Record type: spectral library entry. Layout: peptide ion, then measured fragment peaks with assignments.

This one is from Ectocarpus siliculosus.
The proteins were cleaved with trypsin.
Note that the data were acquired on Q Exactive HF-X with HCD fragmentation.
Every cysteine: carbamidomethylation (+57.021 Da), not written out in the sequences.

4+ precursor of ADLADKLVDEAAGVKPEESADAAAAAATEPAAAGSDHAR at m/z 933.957
263.138 70
383.215 73 y3
390.210 65
476.734 233 y10++
509.250 56
525.233 68
542.306 59
571.293 69 b11++
606.809 72 b12++
610.294 90
622.822 61
635.319 63 b13++
642.296 105 y6
673.359 47
684.854 49 b14++
685.350 50 b14++ isotope
709.015 151 b21+++
713.331 97 y7
714.363 49
732.694 203 b22+++
756.373 251 b23+++
780.051 109 b24+++
784.367 76 y8
796.399 57
802.405 46
803.733 47 b25+++
804.063 85 b25+++ isotope
804.408 56
827.414 47 b26+++
828.381 52
842.373 46
844.468 123
851.374 53
855.411 81 y9
871.367 57
899.427 57
901.958 210
912.429 48
913.431 80
916.437 81
918.424 59
920.448 53
922.450 60
924.942 72
925.439 118
925.924 102
926.458 79
928.448 52
941.495 47 b9
949.472 85
952.459 999 y10
959.486 57
970.468 73
984.463 63
985.470 66
1017.492 246
1025.482 111
1041.486 47
1049.469 158
1055.498 57
1063.023 204 b21++
1067.482 52
1070.533 47 b10
1071.483 64
1081.505 157 y11
1084.533 87
1088.535 66
1098.538 104 b22++
1112.536 50
1120.523 61
1134.045 67 b23++
1134.558 134
1138.511 55
1142.518 67
1154.495 54
1158.483 69
1169.574 122 b24++
1171.566 117
1182.551 241 y12
1205.596 74
1213.582 55
1226.611 62
1235.584 69 y13-H2O
1253.586 147 y13
1256.602 76
1284.647 48
1317.557 71
1321.545 115
1324.620 87 y14
1336.638 80
1343.705 50
1368.687 120 b14
1370.673 52
1507.627 65
1508.605 51
1577.678 97
1578.648 49
1606.644 48
1662.879 54
1663.866 60
Confidence in the match: very high

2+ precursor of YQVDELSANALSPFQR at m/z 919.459
129.103 81
136.076 716 immonium Y
147.113 37
175.119 185 y1
180.102 102
181.060 25
181.097 377
183.113 26 LS-H2O internal
197.129 25
199.108 34
200.140 33 QV-CO internal
201.124 36 LS internal
215.103 49 VD internal
219.116 48
226.118 33
228.134 43 QV internal
244.097 29
245.077 107 DE internal
247.109 45
258.075 28
261.127 64
264.135 52 a2
270.146 59
275.103 168 b2-NH3
288.203 66
292.129 999 b2
303.179 36 y2
326.135 36 VDE-H2O internal
332.163 39 SPF internal
343.161 50 QVD internal
344.146 120 VDE internal
358.162 92 DEL internal
360.192 27
373.187 26 b3-H2O
391.198 119 b3
427.183 25
455.177 46
457.234 65
461.212 49
472.202 42 QVDE internal
489.199 35 b4-NH3
506.222 83 b4
507.219 29
521.226 26
530.273 79 y4-NH3
531.264 34
536.194 30
547.299 599 y4
568.265 40
585.285 36
590.250 26
607.275 27
617.312 48
634.331 546 y5
635.352 125
703.332 42
720.354 31
725.334 28
731.340 30
732.357 26
747.415 226 y6
748.431 79
789.387 99
790.379 44
791.353 28
807.391 25
818.454 195 y7
822.376 25
888.417 29 b8-H2O
891.419 64
901.426 44
902.454 77
903.444 24
910.447 29 parent-H2O++
911.425 33
915.473 31 y8-NH3
932.494 325 y8
1003.533 316 y9
1073.529 61 y10-NH3
1074.518 33
1088.543 70
1090.564 728 y10
1127.505 27
1181.544 27
1186.612 27 y11-NH3
1201.629 33
1203.649 291 y11
1227.631 34
1252.581 31
1314.665 26
1315.669 28 y12-NH3
1325.605 33
1332.692 157 y12
1378.676 31
1429.675 31
1430.689 39 y13-NH3
1447.719 350 y13
1529.761 32 y14-NH3
1546.787 326 y14
1578.759 43
Confidence in the match: very high

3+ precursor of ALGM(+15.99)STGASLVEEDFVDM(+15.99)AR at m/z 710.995
147.113 102
157.133 175 a2
158.093 82 y1-NH3
159.092 86
173.128 86
175.119 377 y1
177.102 281
185.128 118 b2
185.165 100
201.123 217
202.108 165
205.097 207
213.087 86
219.150 103
228.135 85
229.117 202
232.140 354
235.107 104
241.082 197
242.150 199 b3
246.156 146 y2
262.119 176
276.134 113
285.190 135
329.192 174 y3-CH4SO
353.222 122
356.109 203 EED-H2O internal
363.180 156
374.121 92 EED internal
381.193 112
389.186 103 b4
392.172 158
393.192 222 y3
444.220 367 y4-CH4SO
460.258 93
476.271 115
504.294 298
508.218 713 y4
509.208 137 FVDM(+15.99) internal
513.779 673
521.200 146
523.290 99
532.288 444
543.289 271 y5-CH4SO
555.233 302 y9-H2O++
575.336 117
589.307 256
607.287 580 y5
654.300 178
660.348 166
669.869 84
684.385 95
687.320 83 b8-H2O
690.052 218
690.369 482
690.719 116
691.362 131
696.385 85
701.884 218
705.323 144 b8
727.385 84
729.360 104
747.369 86
754.355 418 y6
756.336 108
761.435 260
762.417 119
774.343 435 b9-H2O
792.355 236 b9
801.370 217
805.384 344 y7-CH4SO
805.905 110
806.399 241
832.472 229
852.414 88
869.383 480 y7
873.437 84
887.429 236 b10-H2O
889.493 999
899.952 99
900.450 193
902.416 403
905.441 230 b10
934.425 234 y8-CH4SO
945.516 104
954.464 98
964.473 127
964.976 175
980.421 81 y8-H2O
998.423 385 y8
1004.502 127 b11
1026.551 241
1027.568 109
1045.447 81
1063.467 344 y9-CH4SO
1102.527 95
1109.460 100 y9-H2O
1127.466 425 y9
1162.539 82 y10-CH4SO
1226.537 96 y10
Confidence in the match: very high

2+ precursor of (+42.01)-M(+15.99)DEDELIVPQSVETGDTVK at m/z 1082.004
159.091 14
175.119 25
190.053 170 b1
215.744 20
226.118 19 PQ internal
232.140 14
235.108 18
243.133 12 EL internal
245.076 150 DE internal
246.181 29 y2
263.103 38
305.080 84 b2
313.150 14 PQS internal
316.097 13
334.140 101
342.093 17 DED-H2O internal
347.228 16 y3
358.160 74 DEL internal
360.103 109 DED internal
374.118 18 EDE internal
394.207 17
406.126 33 a3
412.220 16 VPQS internal
434.122 249 b3
445.136 12
447.222 26
461.149 23
471.134 51
485.151 13 b4-CH4SO
487.202 12 EDEL internal
489.145 183 DEDE internal
518.259 37
519.273 36 y5
531.137 33 b4-H2O
533.253 21
541.263 24 PQSVE internal
549.149 231 b4
556.225 19
580.794 12 y11++
584.218 28
602.227 64
614.191 12 b5-CH4SO
620.325 80 y6
642.308 13 PQSVET internal
650.194 38 a5
660.180 49 b5-H2O
678.191 622 b5
680.189 35
715.315 16
717.376 28
727.273 19 b6-CH4SO
745.256 24
749.365 64 y7
773.260 35 b6-H2O
791.274 337 b6
796.356 14
814.356 48
823.902 13
845.468 12
848.434 25 y8
849.427 12
859.426 23
897.398 15
904.356 86 b7
913.422 19
915.408 20
915.964 16
916.436 13
923.415 14
924.431 12
935.470 62 y9
978.442 12
996.454 30
1014.471 35
1032.489 12
1063.518 16 y10
1064.534 20
1073.545 22
1073.999 15
1113.546 18
1142.566 47 y11-H2O
1160.578 999 y11
1170.573 14
1202.613 13
1241.642 26 y12-H2O
1242.615 16 y12-NH3
1259.646 386 y12
1372.730 124 y13
1404.689 36
1431.659 21
1485.804 28 y14
1486.820 31 y14 isotope
1533.727 34
1545.750 12
1546.726 12
1646.816 22
1717.853 33
1718.823 26
1730.874 19
1731.847 19
Confidence in the match: very high